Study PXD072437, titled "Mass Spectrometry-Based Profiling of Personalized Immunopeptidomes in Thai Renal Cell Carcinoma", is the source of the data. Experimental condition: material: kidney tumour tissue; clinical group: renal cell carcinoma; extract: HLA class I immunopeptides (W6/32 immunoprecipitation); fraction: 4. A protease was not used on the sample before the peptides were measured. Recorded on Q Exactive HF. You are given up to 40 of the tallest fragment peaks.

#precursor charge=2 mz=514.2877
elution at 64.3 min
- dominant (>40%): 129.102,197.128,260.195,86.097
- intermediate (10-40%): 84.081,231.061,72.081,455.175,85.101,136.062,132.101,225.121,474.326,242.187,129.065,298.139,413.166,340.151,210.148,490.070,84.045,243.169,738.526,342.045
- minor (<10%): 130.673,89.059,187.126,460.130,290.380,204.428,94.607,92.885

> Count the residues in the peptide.
The peptide has 9 residues.

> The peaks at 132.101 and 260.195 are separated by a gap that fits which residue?
The gap equals 128.094 and corresponds to lysine (K), which has a residue mass of 128.095.

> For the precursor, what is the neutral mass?
Subtract 1.00728 from the m/z and multiply the result by 2: 1026.561 Da.

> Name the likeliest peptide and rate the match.
1) [Gln->pyro-Glu]-QIDDVTIKI 99%

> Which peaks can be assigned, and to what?
72.081 imm. V
84.045 a1
84.081 imm. K-NH3
86.097 imm. L/I
132.101 y1
197.128 a2
225.121 b2
231.061 internal DD
242.187 y2-H2O
243.169 y2-NH3
260.195 y2
340.151 b3
455.175 b4
474.326 y4

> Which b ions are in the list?
b2, b3 and b4.

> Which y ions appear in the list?
y1, y2 and y4.

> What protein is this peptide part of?
Condensin complex subunit 3 (NCAPG, Q9BPX3), residues 631 to 639.